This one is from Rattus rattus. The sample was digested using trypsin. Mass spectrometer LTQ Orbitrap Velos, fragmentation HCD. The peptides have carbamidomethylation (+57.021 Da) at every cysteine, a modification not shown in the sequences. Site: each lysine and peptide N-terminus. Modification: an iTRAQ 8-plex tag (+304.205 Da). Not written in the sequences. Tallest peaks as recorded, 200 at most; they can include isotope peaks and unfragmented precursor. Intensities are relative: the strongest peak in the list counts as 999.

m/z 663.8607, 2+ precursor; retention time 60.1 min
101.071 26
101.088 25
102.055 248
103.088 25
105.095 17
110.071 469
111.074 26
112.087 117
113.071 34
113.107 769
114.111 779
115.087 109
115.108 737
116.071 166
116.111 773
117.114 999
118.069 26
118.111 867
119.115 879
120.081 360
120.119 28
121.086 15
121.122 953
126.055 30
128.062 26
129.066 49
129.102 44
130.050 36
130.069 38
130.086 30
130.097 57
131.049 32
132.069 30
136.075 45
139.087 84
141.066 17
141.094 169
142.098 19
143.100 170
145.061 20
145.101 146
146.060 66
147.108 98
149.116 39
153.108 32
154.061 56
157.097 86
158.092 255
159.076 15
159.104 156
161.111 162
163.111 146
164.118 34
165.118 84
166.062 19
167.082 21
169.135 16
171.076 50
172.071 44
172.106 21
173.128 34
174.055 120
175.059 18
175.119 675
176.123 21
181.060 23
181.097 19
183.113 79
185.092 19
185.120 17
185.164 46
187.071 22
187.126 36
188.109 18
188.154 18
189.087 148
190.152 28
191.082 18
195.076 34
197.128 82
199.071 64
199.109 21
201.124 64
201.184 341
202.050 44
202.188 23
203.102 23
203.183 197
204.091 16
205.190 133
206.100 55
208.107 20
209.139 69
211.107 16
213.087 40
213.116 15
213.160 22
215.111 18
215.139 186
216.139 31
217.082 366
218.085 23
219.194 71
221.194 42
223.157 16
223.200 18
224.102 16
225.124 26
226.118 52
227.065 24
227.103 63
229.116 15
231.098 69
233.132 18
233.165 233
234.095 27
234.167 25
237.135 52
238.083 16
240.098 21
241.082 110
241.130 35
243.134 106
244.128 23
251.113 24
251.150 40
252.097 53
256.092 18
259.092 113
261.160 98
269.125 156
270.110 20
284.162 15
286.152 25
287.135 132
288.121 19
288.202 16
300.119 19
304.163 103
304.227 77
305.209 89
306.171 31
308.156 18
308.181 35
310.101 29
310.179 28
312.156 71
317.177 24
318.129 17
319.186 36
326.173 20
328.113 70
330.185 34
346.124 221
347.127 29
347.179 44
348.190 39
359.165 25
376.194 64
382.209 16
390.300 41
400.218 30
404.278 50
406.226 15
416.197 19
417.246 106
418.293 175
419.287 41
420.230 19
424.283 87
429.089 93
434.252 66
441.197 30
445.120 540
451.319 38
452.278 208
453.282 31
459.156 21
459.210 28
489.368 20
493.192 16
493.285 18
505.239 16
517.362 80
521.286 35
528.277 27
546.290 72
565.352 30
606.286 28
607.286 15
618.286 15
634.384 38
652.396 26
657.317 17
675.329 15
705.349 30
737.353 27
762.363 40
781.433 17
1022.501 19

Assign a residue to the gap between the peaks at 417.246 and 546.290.
The spacing of 129.044 matches glutamate (E), whose residue mass is 129.043.

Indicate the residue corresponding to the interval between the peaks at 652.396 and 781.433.
The gap equals 129.037 and corresponds to glutamate (E), which has a residue mass of 129.043.

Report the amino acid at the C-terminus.
R (arginine).

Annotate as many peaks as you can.
175.119 -> y1 +R | 304.163 -> y2 +E | 417.246 -> y3 +I | 546.290 -> y4 +E | 675.329 -> y5 +E | 762.363 -> y6 +S | 452.278 -> b1 +F | 652.396 -> b3 +IS | 781.433 -> b4 +E | 158.092 -> y1-17 | 286.152 -> y2-18 | 287.135 -> y2-17 | 400.218 -> y3-17 | 528.277 -> y4-18 | 657.317 -> y5-18 | 634.384 -> b3-18 | 424.283 -> a1 | 102.055 -> Imm-E | 112.087 -> Imm-R-17 | 305.209 -> intact tag | 113.107 -> reporter | 114.111 -> reporter | 115.108 -> reporter | 116.111 -> reporter | 117.114 -> reporter | 118.111 -> reporter | 119.115 -> reporter | 120.119 -> reporter | 121.122 -> reporter | 176.123 -> y1+i | 453.282 -> b1+i

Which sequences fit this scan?
FISEEIER 0.99